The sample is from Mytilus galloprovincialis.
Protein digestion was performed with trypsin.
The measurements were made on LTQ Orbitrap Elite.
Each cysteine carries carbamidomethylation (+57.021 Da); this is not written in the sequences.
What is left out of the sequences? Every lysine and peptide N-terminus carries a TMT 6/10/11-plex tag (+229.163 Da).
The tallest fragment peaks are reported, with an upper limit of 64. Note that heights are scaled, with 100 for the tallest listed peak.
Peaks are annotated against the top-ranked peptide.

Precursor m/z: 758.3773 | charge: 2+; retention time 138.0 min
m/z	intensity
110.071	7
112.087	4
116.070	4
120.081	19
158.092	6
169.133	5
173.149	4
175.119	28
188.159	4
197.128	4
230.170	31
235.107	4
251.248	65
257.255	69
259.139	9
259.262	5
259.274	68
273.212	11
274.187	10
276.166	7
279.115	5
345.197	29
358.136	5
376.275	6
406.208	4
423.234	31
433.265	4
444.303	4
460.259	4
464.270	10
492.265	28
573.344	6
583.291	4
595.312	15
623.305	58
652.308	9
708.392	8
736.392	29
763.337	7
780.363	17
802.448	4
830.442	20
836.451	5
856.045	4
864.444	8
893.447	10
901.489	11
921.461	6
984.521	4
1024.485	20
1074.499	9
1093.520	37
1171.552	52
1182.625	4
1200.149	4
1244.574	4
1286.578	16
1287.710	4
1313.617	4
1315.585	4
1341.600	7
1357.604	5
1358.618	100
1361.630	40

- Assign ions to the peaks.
  175.119  y1 +R
276.166  y2 +T
423.234  y3 +F
652.308  y6 +GGD
780.363  y7 +Q
893.447  y8 +I
1024.485  y9 +M
1171.552  y10 +F
345.197  b1 +D
492.265  b2 +F
623.305  b3 +M
736.392  b4 +I
864.444  b5 +Q
921.461  b6 +G
1093.520  b8 +GD
158.092  y1-NH3
259.139  y2-NH3
406.208  y3-NH3
763.337  y7-NH3
464.270  a2
595.312  a3
708.392  a4
836.451  a5
279.115  int(FM)
358.136  int(QGGD)
112.087  Imm-R-NH3
120.081  Imm-F
230.170  tag ion

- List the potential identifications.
  DFMIQGGDFTR [very high]

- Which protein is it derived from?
  Peptidyl-prolyl cis-trans isomerase (MGAL_10B022338, A0A8B6C6Z2), residues 87 to 97.

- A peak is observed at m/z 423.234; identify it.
  Identity of m/z 423.234: y3 - the last 3 residues (FTR), charge 1+.

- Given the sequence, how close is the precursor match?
  The calculated m/z comes out at 758.3768, for an error of +0.7 ppm.

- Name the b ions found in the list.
  b1, b2, b3, b4, b5, b6 and b8.